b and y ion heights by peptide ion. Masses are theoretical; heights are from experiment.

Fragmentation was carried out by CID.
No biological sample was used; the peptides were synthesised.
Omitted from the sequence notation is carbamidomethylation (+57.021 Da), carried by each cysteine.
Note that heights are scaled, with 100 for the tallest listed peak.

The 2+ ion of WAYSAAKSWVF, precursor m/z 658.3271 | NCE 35
258.1237   25 <b2>
265.1547   17 <y2>
421.1870   22 <b3>
433.2138   2 <b8²⁺>
448.2372   1 <y8²⁺>
451.2340   3 <y3>
508.2191   11 <b4>
526.2534   26 <b9²⁺>
529.7689   8 <y9²⁺>
538.2660   8 <y4>
565.2875   5 <y10²⁺>
575.7877   100 <b10²⁺>
579.2562   23 <b5>
650.2933   22 <b6>
666.3610   17 <y5>
737.3981   58 <y6>
778.3882   19 <b7>
808.4352   27 <y7>
865.4203   14 <b8>
895.4672   48 <y8>
1051.4996   52 <b9>
1058.5305   68 <y9>
1129.5676   5 <y10>
1150.5680   66 <b10>

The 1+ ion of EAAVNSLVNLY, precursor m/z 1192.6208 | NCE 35
485.2354   2 <b5>
508.2766   1 <y4>
621.3607   2 <y5>
685.3515   10 <b7>
708.3926   2 <y6>
784.4199   15 <b8>
822.4356   4 <y7>
898.4629   11 <b9>
921.5040   3 <y8>
992.5411   2 <y9>
1011.5469   100 <b10>

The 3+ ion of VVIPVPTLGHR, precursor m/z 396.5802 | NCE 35
199.1441   17 <b2>
312.2282   8 <b3>
340.6956   4 <y6²⁺>
369.1993   1 <y3>
438.7561   54 <y8²⁺>
495.2982   100 <y9²⁺>
544.8324   2 <y10²⁺>
680.3839   4 <y6>

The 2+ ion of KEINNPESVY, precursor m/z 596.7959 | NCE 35
182.0812   11 <y1>
281.1496   7 <y2>
368.1816   4 <y3>
371.2289   5 <b3>
413.2087   20 <b7²⁺>
456.7247   4 <b8²⁺>
485.2718   4 <b4>
497.2242   100 <y4>
506.2589   40 <b9²⁺>
708.3199   4 <y6>
822.3629   2 <y7>
825.4101   10 <b7>
912.4421   15 <b8>
1011.5106   50 <b9>